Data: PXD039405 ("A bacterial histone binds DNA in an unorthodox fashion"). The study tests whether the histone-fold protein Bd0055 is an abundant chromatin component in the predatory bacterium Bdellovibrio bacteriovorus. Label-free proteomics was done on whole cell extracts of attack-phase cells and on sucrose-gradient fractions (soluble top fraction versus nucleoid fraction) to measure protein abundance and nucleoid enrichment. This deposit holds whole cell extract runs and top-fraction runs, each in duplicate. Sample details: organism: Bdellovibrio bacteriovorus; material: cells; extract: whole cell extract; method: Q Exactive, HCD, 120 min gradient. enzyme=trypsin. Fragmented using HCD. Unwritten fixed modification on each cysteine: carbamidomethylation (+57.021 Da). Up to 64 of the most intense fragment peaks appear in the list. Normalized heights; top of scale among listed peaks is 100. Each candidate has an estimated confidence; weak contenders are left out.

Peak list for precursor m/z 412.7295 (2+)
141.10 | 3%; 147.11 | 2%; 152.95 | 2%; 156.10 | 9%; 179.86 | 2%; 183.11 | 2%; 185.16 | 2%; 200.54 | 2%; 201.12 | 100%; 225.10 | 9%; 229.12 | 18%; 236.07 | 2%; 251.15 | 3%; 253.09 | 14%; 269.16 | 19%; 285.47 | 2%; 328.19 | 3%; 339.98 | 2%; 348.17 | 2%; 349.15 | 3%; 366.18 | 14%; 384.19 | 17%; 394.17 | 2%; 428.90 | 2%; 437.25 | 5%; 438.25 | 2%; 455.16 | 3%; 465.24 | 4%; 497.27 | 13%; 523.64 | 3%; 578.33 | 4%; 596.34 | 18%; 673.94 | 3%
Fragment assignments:
a2	201.12
internal DH-CO	225.10
b2	229.12
y2-H2O	251.15
internal DH	253.09
y2	269.16
b3	328.19
y3-H2O	366.18
y3	384.19
internal VIDH	465.24
y4	497.27
y5-H2O	578.33
y5	596.34
Call: DIVIDHL (99%)
Mods: none
Calculated mass: 823.4440 Da
Bond coverage: 4 of 6
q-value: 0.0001
Stretches of unproven order: D1-I2, H6-L7